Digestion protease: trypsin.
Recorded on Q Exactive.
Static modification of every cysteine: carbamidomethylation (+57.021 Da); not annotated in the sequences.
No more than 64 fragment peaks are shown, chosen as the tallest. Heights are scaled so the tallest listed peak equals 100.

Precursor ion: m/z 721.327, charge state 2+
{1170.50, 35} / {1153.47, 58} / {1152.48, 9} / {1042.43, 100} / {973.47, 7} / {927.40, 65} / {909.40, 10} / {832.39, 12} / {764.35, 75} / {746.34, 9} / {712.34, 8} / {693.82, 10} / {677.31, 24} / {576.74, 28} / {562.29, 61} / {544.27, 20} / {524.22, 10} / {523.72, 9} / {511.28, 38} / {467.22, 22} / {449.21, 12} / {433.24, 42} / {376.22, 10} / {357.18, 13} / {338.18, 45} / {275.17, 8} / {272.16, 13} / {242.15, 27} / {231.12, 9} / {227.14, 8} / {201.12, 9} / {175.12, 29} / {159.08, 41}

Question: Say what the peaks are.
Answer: 159.08 b2 | 242.15 internal-IQ | 272.16 b3 | 275.17 y2 | 357.18 internal-IQD | 376.22 y3 | 433.24 y4 | 544.27 y5-H2O | 562.29 y5 | 576.74 y10-H2O^2 | 677.31 y6 | 746.34 y7-H2O | 764.35 y7 | 909.40 y8-H2O | 927.40 y8 | 1042.43 y9 | 1152.48 y10-H2O | 1153.47 y10-NH3 | 1170.50 y10

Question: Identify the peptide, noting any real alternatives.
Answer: {"SAIQDYSDEGTQK": "99%"}

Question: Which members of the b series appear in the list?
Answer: b2 and b3.

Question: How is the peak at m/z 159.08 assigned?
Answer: The ion observed at m/z 159.08 is b2. It represents the first 2 residues (SA), charge 1+.

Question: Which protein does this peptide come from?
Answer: Apolipoprotein B-100 (LOC106571178, A0A1S3M854), residues 2433 to 2445.

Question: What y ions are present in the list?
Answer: y2, y3, y4, y5, y6, y7, y8, y9 and y10.